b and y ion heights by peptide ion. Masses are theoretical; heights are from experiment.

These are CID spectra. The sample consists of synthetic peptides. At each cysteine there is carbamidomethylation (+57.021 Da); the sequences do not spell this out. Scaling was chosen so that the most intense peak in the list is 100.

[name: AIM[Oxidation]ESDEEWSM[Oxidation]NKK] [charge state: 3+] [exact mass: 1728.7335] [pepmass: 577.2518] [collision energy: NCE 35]
# m/z, norm. int. [%], label
185.13, 18, b(2)+
195.13, 1, y(3)++
275.21, 1, y(2)+
312.16, 1, y(5)++
332.16, 14, b(3)+
389.25, 2, y(3)+
405.20, 5, y(6)++
461.21, 5, b(4)+
469.72, 2, y(7)++
534.24, 12, y(8)++
536.29, 1, y(4)+
548.24, 3, b(5)+
591.76, 8, y(9)++
623.32, 3, y(5)+
635.27, 21, y(10)++
663.27, 2, b(6)+
699.80, 100, y(11)++
792.31, 2, b(7)+
792.32, 2, b(13)++
809.40, 2, y(6)+
829.86, 4, y(13)++
921.35, 1, b(8)+
938.44, 1, y(7)+
1067.48, 2, y(8)+
1107.43, 1, b(9)+
1182.51, 1, y(9)+
1194.46, 1, b(10)+
1269.54, 1, y(10)+
1341.50, 1, b(11)+
1455.54, 1, b(12)+

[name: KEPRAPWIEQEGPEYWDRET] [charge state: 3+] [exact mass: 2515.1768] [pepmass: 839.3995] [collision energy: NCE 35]
# m/z, norm. int. [%], label
249.11, 1, y(2)+
256.15, 1, b(4)++
258.14, 1, b(2)+
340.20, 1, b(6)++
355.20, 1, b(3)+
405.21, 2, y(3)+
433.24, 1, b(7)++
435.19, 1, y(6)++
489.78, 3, b(8)++
511.30, 1, b(4)+
520.24, 8, y(4)+
548.24, 2, y(8)++
554.30, 3, b(9)++
576.75, 1, y(9)++
582.34, 2, b(5)+
618.33, 3, b(10)++
641.27, 1, y(10)++
679.39, 1, b(6)+
682.85, 10, b(11)++
705.30, 2, y(11)++
706.32, 7, y(5)+
711.36, 7, b(12)++
759.89, 5, b(13)++
769.82, 1, y(12)++
824.41, 5, b(14)++
826.37, 1, y(13)++
865.47, 2, b(7)+
869.38, 4, y(6)+
905.94, 14, b(15)++
919.41, 1, y(14)++
967.93, 3, y(15)++
978.55, 3, b(8)+
998.98, 100, b(16)++
1003.45, 1, y(16)++
1056.49, 4, b(17)++
1081.50, 1, y(17)++
1095.47, 8, y(8)+
1107.59, 4, b(9)+
1130.03, 9, y(18)++
1134.55, 3, b(18)++
1152.50, 11, y(9)+
1194.55, 1, y(19)++
1199.07, 2, b(19)++
1235.65, 2, b(10)+
1281.54, 3, y(10)+
1364.70, 1, b(11)+
1409.60, 1, y(11)+
1421.72, 2, b(12)+
1538.64, 1, y(12)+
1651.72, 1, y(13)+
1837.80, 1, y(14)+

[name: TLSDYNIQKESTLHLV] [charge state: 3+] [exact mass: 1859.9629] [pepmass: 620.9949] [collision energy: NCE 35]
# m/z, norm. int. [%], label
215.14, 100, b(2)+
231.17, 6, y(2)+
241.16, 1, y(4)++
291.68, 1, y(5)++
302.17, 7, b(3)+
335.20, 1, y(6)++
368.23, 16, y(3)+
417.20, 7, b(4)+
463.77, 28, y(8)++
481.31, 14, y(4)+
527.80, 11, y(9)++
532.27, 8, b(9)++
580.26, 5, b(5)+
582.36, 89, y(5)+
584.34, 13, y(10)++
596.80, 16, b(10)++
640.31, 9, b(11)++
641.36, 22, y(11)++
669.39, 31, y(6)+
690.84, 3, b(12)++
694.30, 4, b(6)+
722.89, 47, y(12)++
747.38, 5, b(13)++
780.41, 58, y(13)++
798.44, 23, y(7)+
807.39, 28, b(7)+
815.91, 37, b(14)++
872.45, 23, b(15)++
880.46, 16, y(15)++
926.53, 6, y(8)+
935.45, 7, b(8)+
1054.59, 3, y(9)+
1063.54, 1, b(9)+
1167.67, 2, y(10)+
1192.58, 1, b(10)+
1279.62, 6, b(11)+
1281.72, 1, y(11)+
1380.66, 1, b(12)+
1493.75, 1, b(13)+

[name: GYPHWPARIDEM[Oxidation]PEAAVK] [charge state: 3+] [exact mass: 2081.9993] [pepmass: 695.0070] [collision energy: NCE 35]
# m/z, norm. int. [%], label
221.09, 1, b(2)+
228.11, 1, b(4)++
246.18, 1, y(2)+
317.22, 2, y(3)+
318.14, 2, b(3)+
321.15, 1, b(5)++
381.20, 1, y(7)++
388.26, 7, y(4)+
405.19, 1, b(7)++
445.72, 1, y(8)++
455.20, 11, b(4)+
503.23, 2, y(9)++
517.30, 4, y(5)+
559.77, 2, y(10)++
597.30, 13, b(10)++
614.35, 11, y(6)+
641.28, 26, b(5)+
661.82, 5, b(11)++
721.87, 92, y(13)++
735.34, 6, b(12)++
738.34, 2, b(6)+
761.39, 4, y(7)+
809.37, 8, b(7)+
814.91, 100, y(14)++
848.38, 9, b(14)++
883.44, 31, y(15)++
883.90, 31, b(15)++
890.43, 6, y(8)+
919.42, 16, b(16)++
931.96, 36, y(16)++
965.47, 1, b(8)+
968.95, 17, b(17)++
1005.46, 2, y(9)+
1078.56, 1, b(9)+
1118.54, 1, y(10)+
1193.59, 1, b(10)+
1442.73, 1, y(13)+
1628.81, 1, y(14)+

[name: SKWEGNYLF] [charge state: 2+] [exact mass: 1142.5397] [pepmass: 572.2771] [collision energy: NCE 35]
# m/z, norm. int. [%], label
166.09, 15, y(1)+
216.13, 9, b(2)+
279.17, 15, y(2)+
402.21, 6, b(3)+
433.20, 6, b(7)++
442.23, 15, y(3)+
489.74, 45, b(8)++
528.76, 3, y(8)++
531.26, 28, b(4)+
556.28, 5, y(4)+
588.28, 2, b(5)+
613.30, 13, y(5)+
702.32, 15, b(6)+
742.34, 5, y(6)+
865.38, 27, b(7)+
928.42, 18, y(7)+
978.47, 100, b(8)+
1056.51, 1, y(8)+

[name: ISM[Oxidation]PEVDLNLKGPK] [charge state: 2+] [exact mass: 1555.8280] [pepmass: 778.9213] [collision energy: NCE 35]
# m/z, norm. int. [%], label
244.17, 1, y(2)+
301.19, 9, y(3)+
348.16, 5, b(3)+
385.25, 1, y(7)++
429.28, 3, y(4)+
445.21, 1, b(4)+
492.30, 2, y(9)++
542.37, 7, y(5)+
556.82, 3, y(10)++
574.25, 3, b(5)+
605.35, 50, y(11)++
656.41, 9, y(6)+
657.34, 5, b(12)++
673.32, 7, b(6)+
678.86, 61, y(12)++
722.38, 29, y(13)++
769.49, 45, y(7)+
788.35, 2, b(7)+
884.52, 27, y(8)+
901.43, 2, b(8)+
983.59, 14, y(9)+
1015.48, 2, b(9)+
1112.63, 5, y(10)+
1128.56, 3, b(10)+
1209.68, 100, y(11)+
1256.66, 4, b(11)+
1313.68, 2, b(12)+
1356.72, 1, y(12)+
1410.73, 1, b(13)+

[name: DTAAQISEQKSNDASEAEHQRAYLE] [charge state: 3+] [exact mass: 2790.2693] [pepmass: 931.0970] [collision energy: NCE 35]
# m/z, norm. int. [%], label
261.14, 1, y(2)+
288.12, 3, b(3)+
326.18, 1, y(5)++
359.16, 6, b(4)+
390.21, 1, y(6)++
424.21, 2, y(3)+
458.74, 8, y(7)++
487.21, 6, b(5)+
495.24, 1, y(4)+
523.26, 1, y(8)++
536.77, 2, b(10)++
558.78, 4, y(9)++
580.28, 1, b(11)++
600.30, 11, b(6)+
623.30, 2, y(10)++
651.35, 11, y(5)+
666.81, 5, y(11)++
687.33, 4, b(7)+
694.82, 3, b(13)++
702.33, 22, y(12)++
730.34, 3, b(14)++
759.84, 3, y(13)++
773.85, 2, b(15)++
779.40, 17, y(6)+
816.37, 8, b(8)+
838.37, 15, b(16)++
860.38, 23, y(15)++
873.89, 14, b(17)++
916.46, 21, y(7)+
924.43, 2, y(16)++
938.41, 1, b(18)++
944.43, 3, b(9)+
988.46, 11, y(17)++
1006.94, 16, b(19)++
1045.51, 12, y(8)+
1052.98, 14, y(18)++
1070.97, 8, b(20)++
1072.53, 4, b(10)+
1096.50, 100, y(19)++
1116.54, 10, y(9)+
1149.02, 4, b(21)++
1153.04, 61, y(20)++
1159.56, 5, b(11)+
1184.54, 11, b(22)++
1217.07, 18, y(21)++
1245.59, 4, y(10)+
1252.59, 18, y(22)++
1266.07, 14, b(23)++
1273.60, 2, b(12)+
1288.10, 8, y(23)++
1322.62, 4, b(24)++
1332.62, 4, y(11)+
1338.63, 1, y(24)++
1388.63, 9, b(13)+
1403.66, 8, y(12)+
1459.67, 2, b(14)+
1518.68, 2, y(13)+
1546.70, 1, b(15)+
1632.72, 1, y(14)+
1675.74, 1, b(16)+
1719.76, 1, y(15)+
1746.78, 1, b(17)+
1847.85, 1, y(16)+
1875.82, 1, b(18)+

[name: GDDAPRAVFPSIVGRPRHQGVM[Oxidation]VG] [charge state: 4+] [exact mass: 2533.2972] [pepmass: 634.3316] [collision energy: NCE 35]
# m/z, norm. int. [%], label
288.08, 3, b(3)+
300.49, 1, y(8)+++
322.14, 1, y(3)+
342.16, 1, b(7)++
359.12, 2, b(4)+
372.18, 2, y(7)++
384.87, 1, y(10)+++
391.69, 5, b(8)++
403.88, 1, y(11)+++
421.21, 1, y(4)+
436.90, 1, y(12)+++
450.23, 1, y(8)++
456.17, 4, b(5)+
465.23, 17, b(9)++
474.60, 2, y(13)+++
478.23, 11, y(5)+
503.61, 4, y(14)+++
513.61, 7, b(15)+++
513.75, 7, b(10)++
535.96, 95, y(15)+++
545.96, 2, b(16)+++
557.27, 6, b(11)++
576.81, 7, y(10)++
584.98, 17, y(16)+++
597.99, 6, b(17)+++
605.32, 14, y(11)++
606.29, 11, y(6)+
612.27, 6, b(6)+
641.68, 1, y(18)+++
654.85, 17, y(12)++
663.35, 4, b(13)++
683.31, 2, b(7)+
686.36, 1, b(19)+++
691.86, 3, b(14)++
705.37, 4, b(20)+++
711.39, 11, y(13)++
726.07, 27, y(20)+++
738.39, 13, b(21)+++
749.75, 12, y(21)+++
754.91, 18, y(14)++
782.38, 32, b(8)+
787.41, 71, b(22)+++
788.09, 100, y(22)+++
803.44, 73, y(15)++
818.43, 1, b(16)++
820.43, 10, b(23)+++
826.43, 3, y(23)+++
876.97, 11, y(16)++
899.45, 1, y(8)+
926.50, 1, y(17)++
929.45, 30, b(9)+
996.50, 1, y(9)+
1026.50, 1, b(10)+
1057.55, 1, b(20)++
1088.60, 1, y(20)++
1113.53, 1, b(11)+
1152.61, 1, y(10)+
1180.61, 1, b(22)++
1181.63, 1, y(22)++
1226.62, 1, b(12)+

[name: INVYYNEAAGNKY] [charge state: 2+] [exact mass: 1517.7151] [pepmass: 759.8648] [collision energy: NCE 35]
# m/z, norm. int. [%], label
228.13, 16, b(2)+
310.18, 13, y(2)+
327.20, 29, b(3)+
424.22, 6, y(3)+
481.24, 30, y(4)+
490.27, 16, b(4)+
515.24, 1, y(9)++
552.28, 43, y(5)+
596.77, 2, y(10)++
623.31, 19, y(6)+
646.30, 10, y(11)++
653.33, 23, b(5)+
669.33, 10, b(12)++
703.32, 5, y(12)++
752.36, 10, y(7)+
767.37, 6, b(6)+
866.40, 48, y(8)+
896.41, 14, b(7)+
967.45, 22, b(8)+
1029.46, 71, y(9)+
1038.49, 29, b(9)+
1095.51, 6, b(10)+
1192.53, 100, y(10)+
1209.55, 24, b(11)+
1291.60, 41, y(11)+
1337.65, 2, b(12)+
1405.64, 3, y(12)+